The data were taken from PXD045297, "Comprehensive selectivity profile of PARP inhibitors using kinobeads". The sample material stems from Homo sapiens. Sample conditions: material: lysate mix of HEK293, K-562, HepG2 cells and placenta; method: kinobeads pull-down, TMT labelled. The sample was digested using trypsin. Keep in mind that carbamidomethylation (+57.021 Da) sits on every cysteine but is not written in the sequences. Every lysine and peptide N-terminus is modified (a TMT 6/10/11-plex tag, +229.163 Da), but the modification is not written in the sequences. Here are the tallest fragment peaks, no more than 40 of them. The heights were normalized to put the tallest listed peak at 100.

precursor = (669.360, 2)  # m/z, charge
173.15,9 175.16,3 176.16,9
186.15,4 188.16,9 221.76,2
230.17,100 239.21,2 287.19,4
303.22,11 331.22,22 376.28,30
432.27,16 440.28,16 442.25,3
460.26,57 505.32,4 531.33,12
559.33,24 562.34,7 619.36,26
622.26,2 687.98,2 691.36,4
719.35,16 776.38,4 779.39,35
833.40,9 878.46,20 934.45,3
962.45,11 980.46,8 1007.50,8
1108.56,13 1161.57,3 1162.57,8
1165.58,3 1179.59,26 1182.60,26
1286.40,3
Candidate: TEVCGGEK
Probability: 99%
Modified residues: only the fixed ones
Elemental formula: C50[13C]8H98N12[15N]2O19S
Cleavages seen: 7 of 7
Taxon: Homo sapiens
Neutral mass: 1336.705 Da
Residues the ladder does not order: none
Fragment assignments:
- whole tag, 230.17
- b2, 460.26
- y5, 779.39
- y1, 376.28
- y4, 619.36
- b3, 559.33
- b1, 331.22
- y6, 878.46
- b4, 719.35
- a2, 432.27
- a3, 531.33
- a1, 303.22
- b7, 962.45
- b6, 833.40
- y7, 1007.50
- y3, 562.34
- y2, 505.32
- a4, 691.36
- b5, 776.38
- b2-H2O, 442.25
- a7, 934.45